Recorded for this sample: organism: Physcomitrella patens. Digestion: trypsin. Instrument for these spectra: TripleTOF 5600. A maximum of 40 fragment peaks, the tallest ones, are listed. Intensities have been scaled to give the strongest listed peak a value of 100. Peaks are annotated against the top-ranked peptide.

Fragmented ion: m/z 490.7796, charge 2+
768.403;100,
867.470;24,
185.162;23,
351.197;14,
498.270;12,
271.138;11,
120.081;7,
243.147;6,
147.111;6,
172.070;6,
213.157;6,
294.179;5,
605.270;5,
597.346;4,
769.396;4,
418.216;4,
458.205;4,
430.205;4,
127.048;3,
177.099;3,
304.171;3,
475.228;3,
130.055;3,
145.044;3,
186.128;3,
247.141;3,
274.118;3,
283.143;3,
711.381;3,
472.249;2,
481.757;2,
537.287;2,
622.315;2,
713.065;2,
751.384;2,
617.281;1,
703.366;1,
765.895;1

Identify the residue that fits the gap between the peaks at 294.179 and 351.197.
The residue mass of glycine (G) is 57.021, which matches the gap of 57.018.

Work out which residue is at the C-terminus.
Lysine, K.

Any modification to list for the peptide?
None to report.

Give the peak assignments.
147.111 (y1 +K), 294.179 (y2 +F), 351.197 (y3 +G), 498.270 (y4 +F), 597.346 (y5 +V), 711.381 (y6 +N), 768.403 (y7 +G), 867.470 (y8 +V), 213.157 (b2 +IV), 751.384 (y7-NH3), 185.162 (a2), 172.070 (internal-GN), 271.138 (internal-VGN), 120.081 (imm F)

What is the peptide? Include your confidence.
IVGNVFGFK (firm, 99%)